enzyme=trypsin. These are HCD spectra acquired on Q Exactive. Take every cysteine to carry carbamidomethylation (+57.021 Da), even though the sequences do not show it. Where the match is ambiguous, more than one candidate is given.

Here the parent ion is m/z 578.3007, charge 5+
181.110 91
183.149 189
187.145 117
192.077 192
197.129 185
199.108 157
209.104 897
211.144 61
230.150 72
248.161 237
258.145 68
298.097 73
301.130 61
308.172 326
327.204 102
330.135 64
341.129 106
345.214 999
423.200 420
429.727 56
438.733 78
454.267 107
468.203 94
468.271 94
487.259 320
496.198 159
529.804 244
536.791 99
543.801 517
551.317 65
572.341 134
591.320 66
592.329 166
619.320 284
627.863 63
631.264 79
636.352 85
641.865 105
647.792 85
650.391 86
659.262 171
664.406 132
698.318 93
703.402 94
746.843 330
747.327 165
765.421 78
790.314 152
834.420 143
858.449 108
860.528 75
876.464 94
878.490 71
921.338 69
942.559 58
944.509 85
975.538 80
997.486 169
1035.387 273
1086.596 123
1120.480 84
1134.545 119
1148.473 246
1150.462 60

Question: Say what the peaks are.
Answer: 248.16: y2, 345.21: y3, 572.34: y6, 834.42: y8, 997.49: y9, 1134.55: y10, 647.79: y11^2, 698.32: y12^2, 746.84: y13^2, 209.10: b2, 308.17: b3, 423.20: b4, 619.32: b6, 876.46: b8, 438.73: b8^2, 487.26: b9^2, 1086.60: b10, 543.80: b10^2, 592.33: b11^2, 641.87: b12^2, 230.15: y2-H2O, 327.20: y3-H2O, 858.45: b8-H2O, 429.73: b8-H2O^2, 181.11: a2, 183.15: int. PI-CO, 197.13: int. PV, 199.11: int. PT, 211.14: int. PI, 258.15: int. KE, 298.10: int. CH, 301.13: int. HY, 454.27: int. PVKE, 496.20: int. PTCH, 551.32: int. PVKEP, 659.26: int. PTCHY, 664.41: int. PVKEPI

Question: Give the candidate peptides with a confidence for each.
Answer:
#1 AHVDPVKEPIPVIPTCHYMMGGIPTK - secure, 99%

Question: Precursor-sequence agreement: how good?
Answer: Theoretical m/z 578.2992; mass error +2.7 ppm.

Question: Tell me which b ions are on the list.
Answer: b2, b3, b4, b6, b8, b9, b10, b11 and b12.

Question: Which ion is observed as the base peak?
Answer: At m/z 345.214: y3, corresponding to the last 3 residues (PTK), charge 1+.